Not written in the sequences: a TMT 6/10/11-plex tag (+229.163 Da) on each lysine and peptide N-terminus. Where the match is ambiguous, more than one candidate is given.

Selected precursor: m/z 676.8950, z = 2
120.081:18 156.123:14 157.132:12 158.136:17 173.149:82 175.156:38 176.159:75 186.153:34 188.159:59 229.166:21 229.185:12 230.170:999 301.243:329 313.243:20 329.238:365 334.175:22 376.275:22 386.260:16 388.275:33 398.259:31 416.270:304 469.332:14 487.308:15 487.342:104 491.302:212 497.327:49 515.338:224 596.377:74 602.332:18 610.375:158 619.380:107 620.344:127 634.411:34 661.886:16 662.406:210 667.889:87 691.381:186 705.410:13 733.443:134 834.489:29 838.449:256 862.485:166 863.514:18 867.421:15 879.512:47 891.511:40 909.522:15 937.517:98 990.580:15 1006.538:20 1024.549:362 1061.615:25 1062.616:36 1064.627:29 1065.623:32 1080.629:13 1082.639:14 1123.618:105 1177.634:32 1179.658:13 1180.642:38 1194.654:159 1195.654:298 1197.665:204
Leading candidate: VSVFAEKD [99%]
Chemical formula: C56[13C]8H103N11[15N]2O18 | Precursor mass error: +0.1 ppm | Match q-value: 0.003 | Specificity: one end was not made by the enzyme | Stretches of unproven order: none
Labelled peaks: 230.170: tag ion; 329.238: b1; 1024.549: y7; 301.243: a1; 416.270: b2; 838.449: y5; 515.338: b3; 491.302: y2; 662.406: b4; 691.381: y4; 862.485: b6; 610.375: b7++; 733.443: b5; 620.344: y3; 487.342: a3; 937.517: y6; 667.889: precursor-H2O++; 497.327: b3-H2O; 634.411: a4; 388.275: a2; 398.259: b2-H2O; 834.489: a6; 334.175: int(SVF); 1006.538: y7-H2O; 120.081: Imm-F; 602.332: y3-H2O; 487.308: int(EK); 705.410: int(FAEK)

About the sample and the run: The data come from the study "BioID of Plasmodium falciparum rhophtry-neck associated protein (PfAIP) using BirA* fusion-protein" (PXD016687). The sample material stems from Plasmodium falciparum. Sample conditions: material: schizont-infected erythrocytes; genotype: PfAIP-2xFKBP-GFP with mCherry-FRB-BirA* ligase; extract: streptavidin enrichment of biotinylated proteins; method: TMT labelling, nanoLC-MS/MS Q Exactive Plus, positive DDA; mixed samples: rapalog-treated and untreated. The peptides come from proteins digested with trypsin.